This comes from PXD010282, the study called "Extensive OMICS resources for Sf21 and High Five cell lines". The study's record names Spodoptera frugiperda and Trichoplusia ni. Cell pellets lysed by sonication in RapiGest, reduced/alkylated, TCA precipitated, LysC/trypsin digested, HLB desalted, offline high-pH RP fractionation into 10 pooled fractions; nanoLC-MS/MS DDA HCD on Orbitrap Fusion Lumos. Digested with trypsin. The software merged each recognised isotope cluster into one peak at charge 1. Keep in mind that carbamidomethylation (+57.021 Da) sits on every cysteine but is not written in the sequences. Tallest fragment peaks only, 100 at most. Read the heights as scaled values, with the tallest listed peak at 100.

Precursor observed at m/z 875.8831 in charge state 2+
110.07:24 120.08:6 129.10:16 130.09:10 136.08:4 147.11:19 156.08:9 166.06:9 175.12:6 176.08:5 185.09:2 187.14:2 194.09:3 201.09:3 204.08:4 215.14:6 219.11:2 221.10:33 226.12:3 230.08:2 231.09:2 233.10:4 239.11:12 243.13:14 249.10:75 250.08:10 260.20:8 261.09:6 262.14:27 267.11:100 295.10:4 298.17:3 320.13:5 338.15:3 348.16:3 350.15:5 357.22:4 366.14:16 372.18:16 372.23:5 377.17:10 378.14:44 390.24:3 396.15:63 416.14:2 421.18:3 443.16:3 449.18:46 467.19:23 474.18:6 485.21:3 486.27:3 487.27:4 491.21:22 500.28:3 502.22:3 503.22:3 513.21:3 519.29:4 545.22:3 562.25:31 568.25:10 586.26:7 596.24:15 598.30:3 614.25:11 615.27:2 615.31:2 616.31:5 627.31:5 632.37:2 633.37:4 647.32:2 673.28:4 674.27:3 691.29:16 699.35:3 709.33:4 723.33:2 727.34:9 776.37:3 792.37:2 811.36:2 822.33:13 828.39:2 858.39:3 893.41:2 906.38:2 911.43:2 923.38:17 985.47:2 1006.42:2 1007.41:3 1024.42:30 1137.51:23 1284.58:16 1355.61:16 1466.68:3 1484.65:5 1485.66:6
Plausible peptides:
1. EHEAFLTTMEANDDK (secure)
Formula: C73H111N19O29S
Theoretical neutral mass: 1749.7516 Da
Mass error: +0.0 ppm
Matched intensity: 75%
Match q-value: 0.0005
Fragment matches:
mz,ion
110.07,immonium H
120.08,immonium F
129.10,y1-H2O
130.09,y1-NH3
147.11,y1
187.14,internal LT-CO
201.09,internal EA
215.14,internal LT
219.11,internal AF
230.08,internal ND
233.10,internal TM
239.11,a2
249.10,b2-H2O
261.09,internal ME
262.14,y2
267.11,b2
320.13,internal HEA-H2O
338.15,internal HEA
377.17,y3
378.14,b3-H2O
396.15,b3
416.14,internal ANDD
449.18,b4-H2O
467.19,b4
474.18,y4-NH3
491.21,y4
545.22,y5-NH3
562.25,y5
586.26,b10-H2O²⁺
596.24,b5-H2O
614.25,b5
673.28,y6-H2O
674.27,y6-NH3
691.29,y6
709.33,b6-H2O
727.34,b6
811.36,y14²⁺
822.33,y7
828.39,b7
911.43,b8-H2O
923.38,y8
1006.42,y9-H2O
1007.41,y9-NH3
1024.42,y9
1137.51,y10
1284.58,y11
1355.61,y12
1484.65,y13
1485.66,y13 13C